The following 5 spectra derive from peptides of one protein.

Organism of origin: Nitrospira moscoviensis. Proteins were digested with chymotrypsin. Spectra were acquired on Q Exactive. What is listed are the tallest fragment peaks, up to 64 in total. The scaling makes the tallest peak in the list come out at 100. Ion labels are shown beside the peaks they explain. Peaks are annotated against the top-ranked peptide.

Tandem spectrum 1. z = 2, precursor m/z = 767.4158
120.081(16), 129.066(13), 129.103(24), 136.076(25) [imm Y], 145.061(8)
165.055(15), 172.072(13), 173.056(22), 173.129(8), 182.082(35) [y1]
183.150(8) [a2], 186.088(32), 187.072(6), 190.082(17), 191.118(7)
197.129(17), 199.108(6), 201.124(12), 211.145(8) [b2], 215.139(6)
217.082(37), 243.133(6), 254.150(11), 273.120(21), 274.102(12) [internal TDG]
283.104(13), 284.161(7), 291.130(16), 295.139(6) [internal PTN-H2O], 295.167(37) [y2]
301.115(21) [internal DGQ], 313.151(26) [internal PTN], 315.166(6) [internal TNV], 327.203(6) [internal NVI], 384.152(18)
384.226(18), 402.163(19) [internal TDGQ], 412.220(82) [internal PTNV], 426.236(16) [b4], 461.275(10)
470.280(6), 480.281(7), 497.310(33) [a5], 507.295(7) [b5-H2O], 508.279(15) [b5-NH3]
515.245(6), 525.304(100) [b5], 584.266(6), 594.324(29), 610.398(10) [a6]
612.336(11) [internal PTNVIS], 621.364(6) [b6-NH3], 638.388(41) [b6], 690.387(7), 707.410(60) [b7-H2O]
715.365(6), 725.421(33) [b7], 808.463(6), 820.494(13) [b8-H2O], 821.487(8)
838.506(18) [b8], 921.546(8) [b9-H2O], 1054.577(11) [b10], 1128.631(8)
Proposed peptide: IPTNVISITDGQIY (very strong)

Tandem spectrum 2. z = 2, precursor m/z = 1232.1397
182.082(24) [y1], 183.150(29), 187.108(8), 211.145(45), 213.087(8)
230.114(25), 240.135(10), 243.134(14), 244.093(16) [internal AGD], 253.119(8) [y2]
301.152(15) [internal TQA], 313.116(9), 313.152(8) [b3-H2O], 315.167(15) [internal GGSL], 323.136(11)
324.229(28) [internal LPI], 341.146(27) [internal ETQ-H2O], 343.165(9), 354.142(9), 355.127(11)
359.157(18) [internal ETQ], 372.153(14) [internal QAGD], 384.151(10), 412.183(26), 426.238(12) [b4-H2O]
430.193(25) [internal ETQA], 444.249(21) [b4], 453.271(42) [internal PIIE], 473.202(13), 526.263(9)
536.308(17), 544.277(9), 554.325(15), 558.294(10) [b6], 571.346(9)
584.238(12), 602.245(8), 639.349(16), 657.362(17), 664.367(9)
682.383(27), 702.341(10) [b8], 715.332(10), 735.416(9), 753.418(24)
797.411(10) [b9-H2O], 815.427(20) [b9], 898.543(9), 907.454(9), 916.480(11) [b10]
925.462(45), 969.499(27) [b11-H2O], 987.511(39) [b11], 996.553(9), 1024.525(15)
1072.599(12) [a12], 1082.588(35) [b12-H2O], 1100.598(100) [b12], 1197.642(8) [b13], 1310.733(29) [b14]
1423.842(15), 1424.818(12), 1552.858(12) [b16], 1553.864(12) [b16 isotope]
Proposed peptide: SDKLGGGSLTALPIIETQAGDVSAY (very strong)

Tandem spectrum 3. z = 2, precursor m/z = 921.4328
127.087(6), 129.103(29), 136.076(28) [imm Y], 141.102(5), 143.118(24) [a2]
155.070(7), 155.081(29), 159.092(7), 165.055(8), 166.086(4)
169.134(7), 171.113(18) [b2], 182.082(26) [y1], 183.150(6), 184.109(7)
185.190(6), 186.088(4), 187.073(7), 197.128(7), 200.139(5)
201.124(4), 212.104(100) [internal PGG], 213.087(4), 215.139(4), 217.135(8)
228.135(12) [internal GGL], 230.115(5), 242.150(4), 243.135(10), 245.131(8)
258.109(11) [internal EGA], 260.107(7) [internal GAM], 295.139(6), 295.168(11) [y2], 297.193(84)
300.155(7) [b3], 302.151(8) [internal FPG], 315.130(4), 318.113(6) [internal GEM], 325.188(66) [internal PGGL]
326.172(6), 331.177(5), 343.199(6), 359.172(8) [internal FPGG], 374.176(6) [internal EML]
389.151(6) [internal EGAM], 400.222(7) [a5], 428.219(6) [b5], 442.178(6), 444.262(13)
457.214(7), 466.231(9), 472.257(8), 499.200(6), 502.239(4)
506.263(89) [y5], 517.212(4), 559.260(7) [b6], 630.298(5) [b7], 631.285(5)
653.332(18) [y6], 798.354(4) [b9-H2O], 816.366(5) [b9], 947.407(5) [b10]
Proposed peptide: GLEGAMAGEMLEFPGGLY (very strong)

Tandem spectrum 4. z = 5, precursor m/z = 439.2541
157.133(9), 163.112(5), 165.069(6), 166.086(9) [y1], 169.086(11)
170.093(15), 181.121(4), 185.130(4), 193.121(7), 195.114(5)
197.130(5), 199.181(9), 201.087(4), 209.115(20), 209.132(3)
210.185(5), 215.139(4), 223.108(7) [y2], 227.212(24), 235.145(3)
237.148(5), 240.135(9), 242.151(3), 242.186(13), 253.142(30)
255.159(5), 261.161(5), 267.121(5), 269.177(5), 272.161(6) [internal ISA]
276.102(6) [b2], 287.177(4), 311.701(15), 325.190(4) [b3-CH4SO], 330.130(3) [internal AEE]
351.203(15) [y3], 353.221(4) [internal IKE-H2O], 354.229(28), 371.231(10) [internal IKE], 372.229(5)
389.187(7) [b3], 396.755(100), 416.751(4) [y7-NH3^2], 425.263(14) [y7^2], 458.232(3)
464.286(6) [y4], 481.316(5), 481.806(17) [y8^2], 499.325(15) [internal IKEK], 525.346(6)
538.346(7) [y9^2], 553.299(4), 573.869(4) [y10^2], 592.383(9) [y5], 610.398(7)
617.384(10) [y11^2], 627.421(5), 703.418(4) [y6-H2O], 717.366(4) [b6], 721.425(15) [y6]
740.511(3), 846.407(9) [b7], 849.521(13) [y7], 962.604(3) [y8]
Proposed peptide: M(ox)QIKAEEISAIIKEKIKGF (very strong)

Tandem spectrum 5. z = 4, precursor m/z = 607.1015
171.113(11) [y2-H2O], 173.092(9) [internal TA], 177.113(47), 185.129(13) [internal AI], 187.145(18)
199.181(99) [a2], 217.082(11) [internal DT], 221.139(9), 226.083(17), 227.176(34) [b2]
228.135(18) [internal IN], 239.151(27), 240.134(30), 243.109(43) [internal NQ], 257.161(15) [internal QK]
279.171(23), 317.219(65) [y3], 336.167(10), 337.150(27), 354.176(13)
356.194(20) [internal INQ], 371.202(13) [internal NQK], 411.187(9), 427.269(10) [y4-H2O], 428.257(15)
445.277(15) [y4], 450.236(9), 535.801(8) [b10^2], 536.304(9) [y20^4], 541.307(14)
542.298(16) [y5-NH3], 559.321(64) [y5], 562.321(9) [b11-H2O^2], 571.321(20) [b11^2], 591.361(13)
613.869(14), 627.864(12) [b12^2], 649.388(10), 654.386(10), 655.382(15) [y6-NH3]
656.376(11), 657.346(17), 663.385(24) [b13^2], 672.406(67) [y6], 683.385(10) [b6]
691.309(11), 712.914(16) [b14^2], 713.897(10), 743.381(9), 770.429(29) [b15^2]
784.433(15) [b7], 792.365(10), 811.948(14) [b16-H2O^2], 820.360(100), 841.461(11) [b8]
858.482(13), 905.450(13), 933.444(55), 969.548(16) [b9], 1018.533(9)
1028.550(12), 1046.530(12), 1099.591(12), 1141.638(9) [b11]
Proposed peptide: IIGDRQTGKTAIAVDTIINQKGL (very strong)

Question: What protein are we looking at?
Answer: ATP synthase subunit alpha (atpA, A0A0K2G725).

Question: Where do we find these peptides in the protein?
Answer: MQIKAEEISAIIKEKIKGF (1-19), GLEGAMAGEMLEFPGGLY (43-60), IIGDRQTGKTAIAVDTIINQKGL (167-189), SDKLGGGSLTALPIIETQAGDVSAY (305-329), IPTNVISITDGQIY (330-343).

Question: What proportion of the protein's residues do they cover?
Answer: 99 of the 505 residues, or 20%.